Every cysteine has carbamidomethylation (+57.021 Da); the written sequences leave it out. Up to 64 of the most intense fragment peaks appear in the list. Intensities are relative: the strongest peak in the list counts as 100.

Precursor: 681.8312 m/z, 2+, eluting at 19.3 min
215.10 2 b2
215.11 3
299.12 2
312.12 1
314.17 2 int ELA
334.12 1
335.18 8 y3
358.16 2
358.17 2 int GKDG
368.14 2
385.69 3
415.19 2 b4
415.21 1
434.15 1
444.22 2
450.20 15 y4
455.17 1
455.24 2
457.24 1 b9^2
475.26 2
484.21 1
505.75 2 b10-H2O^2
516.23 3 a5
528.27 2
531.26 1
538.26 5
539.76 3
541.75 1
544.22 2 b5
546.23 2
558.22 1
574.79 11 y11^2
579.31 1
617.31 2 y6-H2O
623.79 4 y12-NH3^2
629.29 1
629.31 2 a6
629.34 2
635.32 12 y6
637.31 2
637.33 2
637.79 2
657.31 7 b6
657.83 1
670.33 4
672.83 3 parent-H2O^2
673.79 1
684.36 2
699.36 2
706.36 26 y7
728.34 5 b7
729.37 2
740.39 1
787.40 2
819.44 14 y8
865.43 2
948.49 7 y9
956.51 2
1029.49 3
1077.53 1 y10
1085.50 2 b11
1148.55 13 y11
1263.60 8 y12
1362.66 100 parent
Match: VDAEELAGKDGMK
Certainty: 99%
Next best: nothing close
Mods: none
Elemental formula: C56H95N15O22S
Monoisotopic mass: 1361.6497 Da
Explained intensity: 78%
Protein: N-acetyl-gamma-glutamyl-phosphate reductase (argC, Q57DW4)
Location: 259-271
Organism: Brucella abortus
Observed mass: 1361.648 Da

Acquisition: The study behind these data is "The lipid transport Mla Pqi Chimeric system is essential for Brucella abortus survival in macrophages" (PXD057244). The material is from Brucella abortus. Experimental condition: material: cell lysate; extract: Strep-tag affinity pull-down of MpcA (MagStrep XT beads). The protein sample was treated with trypsin for digestion. MS used: timsTOF Pro.